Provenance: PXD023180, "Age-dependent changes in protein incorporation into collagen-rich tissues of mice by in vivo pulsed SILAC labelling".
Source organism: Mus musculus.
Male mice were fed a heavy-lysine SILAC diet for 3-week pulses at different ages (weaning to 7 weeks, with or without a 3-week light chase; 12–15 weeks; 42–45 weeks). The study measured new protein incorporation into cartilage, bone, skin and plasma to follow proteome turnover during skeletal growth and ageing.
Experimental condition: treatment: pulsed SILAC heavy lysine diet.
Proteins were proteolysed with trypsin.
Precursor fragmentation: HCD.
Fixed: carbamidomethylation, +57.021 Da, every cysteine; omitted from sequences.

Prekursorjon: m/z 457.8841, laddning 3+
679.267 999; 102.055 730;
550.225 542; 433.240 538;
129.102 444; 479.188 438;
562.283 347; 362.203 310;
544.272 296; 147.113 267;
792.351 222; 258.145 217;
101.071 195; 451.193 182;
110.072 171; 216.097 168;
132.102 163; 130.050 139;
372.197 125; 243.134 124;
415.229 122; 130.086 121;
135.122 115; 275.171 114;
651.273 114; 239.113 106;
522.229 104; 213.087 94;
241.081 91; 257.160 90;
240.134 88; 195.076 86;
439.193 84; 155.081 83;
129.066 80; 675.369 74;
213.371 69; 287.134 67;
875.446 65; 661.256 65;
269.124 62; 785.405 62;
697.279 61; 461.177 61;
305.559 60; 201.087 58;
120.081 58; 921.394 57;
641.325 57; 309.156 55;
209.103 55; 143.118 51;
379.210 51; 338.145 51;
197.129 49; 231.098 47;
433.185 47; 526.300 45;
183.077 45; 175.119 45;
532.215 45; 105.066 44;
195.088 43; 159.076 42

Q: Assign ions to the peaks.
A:
y1 +K	147.113
y2 +Q	275.171
y3 +S	362.203
y4 +A	433.240
y5 +E	562.283
y6 +L	675.369
y8 +AE	875.446
b6	697.279
y1-H2O	129.102
y1-NH3	130.086
y2-H2O	257.160
y2-NH3	258.145
y4-H2O	415.229
y5-H2O	544.272
b2-H2O	241.081
b4-H2O	479.188
b5-H2O	550.225
b6-H2O	679.267
b7-H2O	792.351
b8-H2O	921.394
a1	102.055
a2	231.098
int. AS	159.076
int. AE-H2O	183.077
int. AE	201.087
int. HA	209.103
int. SQ	216.097
int. TH	239.113
int. EL	243.134
int. ASQ-H2O	269.124
int. ASQ	287.134
int. HAE	338.145
int. ETHA	439.193
imm. Q	101.071
imm. H	110.072

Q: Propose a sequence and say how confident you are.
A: EETHAELEASQK
Conf.: 99%

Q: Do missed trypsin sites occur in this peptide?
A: No.

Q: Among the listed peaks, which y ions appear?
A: y1, y2, y3, y4, y5, y6 and y8.